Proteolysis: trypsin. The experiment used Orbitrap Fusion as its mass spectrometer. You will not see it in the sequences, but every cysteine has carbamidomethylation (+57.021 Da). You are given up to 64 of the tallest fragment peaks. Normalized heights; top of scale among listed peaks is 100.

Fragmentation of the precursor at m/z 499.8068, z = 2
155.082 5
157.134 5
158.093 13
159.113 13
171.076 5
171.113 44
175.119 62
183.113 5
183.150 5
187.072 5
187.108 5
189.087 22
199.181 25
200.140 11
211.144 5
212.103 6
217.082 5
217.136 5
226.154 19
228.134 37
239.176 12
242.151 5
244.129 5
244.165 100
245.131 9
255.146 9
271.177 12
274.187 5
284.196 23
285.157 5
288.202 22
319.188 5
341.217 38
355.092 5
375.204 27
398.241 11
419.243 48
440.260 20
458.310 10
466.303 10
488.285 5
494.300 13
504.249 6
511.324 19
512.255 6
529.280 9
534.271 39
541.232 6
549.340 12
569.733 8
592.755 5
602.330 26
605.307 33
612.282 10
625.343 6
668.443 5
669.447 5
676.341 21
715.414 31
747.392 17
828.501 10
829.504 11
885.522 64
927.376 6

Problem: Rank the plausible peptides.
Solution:
1. IGLLNLMPK (confident, 99%)

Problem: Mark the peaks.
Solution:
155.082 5 unknown
157.134 5 unknown
158.093 13 unknown
159.113 13 unknown
171.076 5 unknown
171.113 44 b2
175.119 62 unknown
183.113 5 unknown
183.150 5 unknown
187.072 5 unknown
187.108 5 unknown
189.087 22 unknown
199.181 25 unknown
200.140 11 unknown
211.144 5 unknown
212.103 6 unknown
217.082 5 unknown
217.136 5 unknown
226.154 19 y2-H2O
228.134 37 unknown
239.176 12 unknown
242.151 5 unknown
244.129 5 unknown
244.165 100 y2
245.131 9 unknown
255.146 9 unknown
271.177 12 unknown
274.187 5 unknown
284.196 23 b3
285.157 5 unknown
288.202 22 unknown
319.188 5 unknown
341.217 38 int. LLN
355.092 5 unknown
375.204 27 y3
398.241 11 int. GLLN
419.243 48 unknown
440.260 20 unknown
458.310 10 unknown
466.303 10 unknown
488.285 5 y4
494.300 13 b5-NH3
504.249 6 unknown
511.324 19 b5
512.255 6 unknown
529.280 9 unknown
534.271 39 unknown
541.232 6 unknown
549.340 12 unknown
569.733 8 unknown
592.755 5 unknown
602.330 26 y5
605.307 33 unknown
612.282 10 unknown
625.343 6 unknown
668.443 5 unknown
669.447 5 unknown
676.341 21 unknown
715.414 31 y6
747.392 17 unknown
828.501 10 y7
829.504 11 unknown
885.522 64 y8
927.376 6 unknown

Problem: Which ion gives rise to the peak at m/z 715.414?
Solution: At m/z 715.414: y6, corresponding to the last 6 residues (LNLMPK), charge 1+.